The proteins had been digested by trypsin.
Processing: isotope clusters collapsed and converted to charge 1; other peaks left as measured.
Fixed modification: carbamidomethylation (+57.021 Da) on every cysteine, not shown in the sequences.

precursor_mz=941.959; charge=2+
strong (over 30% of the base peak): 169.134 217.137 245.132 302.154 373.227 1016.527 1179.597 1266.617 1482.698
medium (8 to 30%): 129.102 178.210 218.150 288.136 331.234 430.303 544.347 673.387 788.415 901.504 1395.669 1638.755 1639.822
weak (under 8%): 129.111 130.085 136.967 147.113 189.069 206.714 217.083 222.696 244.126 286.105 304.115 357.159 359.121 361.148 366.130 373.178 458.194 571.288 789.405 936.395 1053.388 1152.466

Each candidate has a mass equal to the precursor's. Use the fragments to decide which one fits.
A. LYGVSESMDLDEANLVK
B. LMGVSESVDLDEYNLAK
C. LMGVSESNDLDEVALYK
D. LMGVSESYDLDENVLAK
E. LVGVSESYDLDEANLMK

Answer: D

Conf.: almost certain, 99%
Assignments:
1482.698  y13
302.154  b3
1266.617  y11
217.137  a2
245.132  b2
1016.527  y9
1179.597  y10
788.415  y7
218.150  y2
901.504  y8
331.234  y3
129.102  y1-H2O
1395.669  y12
673.387  y6
430.303  y4
288.136  int. MGV
544.347  y5
304.115  int. SES
189.069  int. MG
147.113  y1
366.130  int. SYD
217.083  int. SE
286.105  int. SES-H2O
359.121  int. DEN
130.085  y1-NH3